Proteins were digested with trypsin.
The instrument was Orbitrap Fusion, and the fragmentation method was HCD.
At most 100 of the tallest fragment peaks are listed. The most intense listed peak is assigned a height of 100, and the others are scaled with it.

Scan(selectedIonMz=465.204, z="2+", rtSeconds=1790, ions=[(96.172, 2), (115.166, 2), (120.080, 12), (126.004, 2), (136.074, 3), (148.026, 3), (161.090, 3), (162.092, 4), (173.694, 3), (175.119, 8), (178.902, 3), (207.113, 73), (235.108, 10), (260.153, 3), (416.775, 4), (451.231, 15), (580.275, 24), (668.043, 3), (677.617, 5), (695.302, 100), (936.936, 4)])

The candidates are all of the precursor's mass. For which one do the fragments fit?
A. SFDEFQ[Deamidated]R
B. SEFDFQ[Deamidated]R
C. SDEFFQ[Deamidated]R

A, namely SFDEFQ[Deamidated]R.

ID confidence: 0.95
Explained peaks:
m/z 175.119: y1
m/z 451.231: y3
m/z 580.275: y4
m/z 695.302: y5
m/z 235.108: b2
m/z 207.113: a2
m/z 120.080: immonium F